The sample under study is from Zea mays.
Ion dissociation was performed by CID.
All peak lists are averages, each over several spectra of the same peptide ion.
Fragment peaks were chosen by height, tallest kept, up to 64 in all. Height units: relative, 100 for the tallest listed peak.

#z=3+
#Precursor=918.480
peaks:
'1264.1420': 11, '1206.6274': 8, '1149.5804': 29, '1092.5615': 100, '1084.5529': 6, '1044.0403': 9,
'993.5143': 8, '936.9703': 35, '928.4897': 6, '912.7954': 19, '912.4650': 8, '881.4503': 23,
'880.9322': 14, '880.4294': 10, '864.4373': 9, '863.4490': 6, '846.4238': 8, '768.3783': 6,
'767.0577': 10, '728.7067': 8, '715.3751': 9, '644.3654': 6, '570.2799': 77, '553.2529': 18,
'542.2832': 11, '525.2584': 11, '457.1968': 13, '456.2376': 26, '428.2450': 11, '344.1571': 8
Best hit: INDLNPTILDTNPQLYFHLQQQK 0.90
Mods: none | Formula: C124H193N33O38 | Calculated mass: 2752.4184 Da | Explained intensity: 87% | Bond coverage: 9 of 22 | Residues the ladder does not order: I1-L4, D10-N12, P13-Y16, F17-H18, L19-K23
Peak annotations: y5 = 644.3654, y7 = 928.4897, y11++ = 715.3751, y14++ = 880.4294, y15++ = 936.9703, y16++ = 993.5143, y17++ = 1044.0403, y18++ = 1092.5615, y19++ = 1149.5804, b4 = 456.2376, b5 = 570.2799, b7 = 768.3783, b8 = 881.4503, b5-NH3 = 553.2529, b8-H2O = 863.4490, b8-NH3 = 864.4373, a4 = 428.2450, a5 = 542.2832, prec-H2O+++ = 912.4650, prec-NH3+++ = 912.7954, int NDLN = 457.1968, y14++ M+1 = 880.9322